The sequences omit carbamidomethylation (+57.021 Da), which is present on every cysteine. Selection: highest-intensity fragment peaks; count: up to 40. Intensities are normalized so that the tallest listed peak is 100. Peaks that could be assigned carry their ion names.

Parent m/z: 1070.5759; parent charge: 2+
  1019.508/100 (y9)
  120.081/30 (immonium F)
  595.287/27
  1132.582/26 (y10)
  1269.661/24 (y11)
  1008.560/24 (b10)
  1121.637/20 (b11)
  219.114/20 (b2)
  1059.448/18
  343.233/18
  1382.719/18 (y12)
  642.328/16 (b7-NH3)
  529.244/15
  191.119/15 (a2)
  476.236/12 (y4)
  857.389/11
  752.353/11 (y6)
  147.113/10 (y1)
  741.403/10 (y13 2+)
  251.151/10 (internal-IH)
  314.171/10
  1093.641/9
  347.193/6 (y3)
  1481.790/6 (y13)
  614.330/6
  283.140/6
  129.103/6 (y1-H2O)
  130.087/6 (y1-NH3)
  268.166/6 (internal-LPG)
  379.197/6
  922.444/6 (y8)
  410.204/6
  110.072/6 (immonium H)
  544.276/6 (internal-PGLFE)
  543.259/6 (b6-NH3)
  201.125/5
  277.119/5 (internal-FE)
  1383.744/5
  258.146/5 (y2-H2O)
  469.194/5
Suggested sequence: AFIGNGVVIHLPGLFEEAEK (very high, 99%)
Modified residues: none | Chemical formula: C100H154N24O28 | Calculated mass: 2139.1364 Da | Precursor mass error: +0.4 ppm | Precursor neutral mass: 2139.137 Da | Order not fixed by the main ion series: A1-F2, I3-V7, G13-L14, F15-E16, A18-E19

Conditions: Sampled organism(s): Homo sapiens. The fragmentation method was HCD.